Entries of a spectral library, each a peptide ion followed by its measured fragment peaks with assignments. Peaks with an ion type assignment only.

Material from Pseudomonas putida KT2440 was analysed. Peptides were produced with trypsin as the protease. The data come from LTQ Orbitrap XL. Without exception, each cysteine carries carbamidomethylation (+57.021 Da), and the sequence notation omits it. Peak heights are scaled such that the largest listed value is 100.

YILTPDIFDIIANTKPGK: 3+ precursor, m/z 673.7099
Peak: 249.159 / 100 a2; Peak: 764.919 / 48 y14^2; Peak: 301.187 / 43 y3; Peak: 277.155 / 37 b2; Peak: 715.410 / 29 y7; Peak: 828.491 / 18 y8; Peak: 1203.675 / 16 y11; Peak: 588.263 / 14 internal PDIFD; Peak: 326.170 / 14 internal PDI; Peak: 213.087 / 13 internal PD;
Peak: 215.138 / 11 internal LT; Peak: 815.442 / 11 y15^2; Peak: 863.461 / 8 y16-NH3^2; Peak: 1056.593 / 7 y10; Peak: 644.376 / 3 y6; Peak: 185.129 / 3 internal IA; Peak: 941.577 / 3 y9
Confidence: very strong, 99%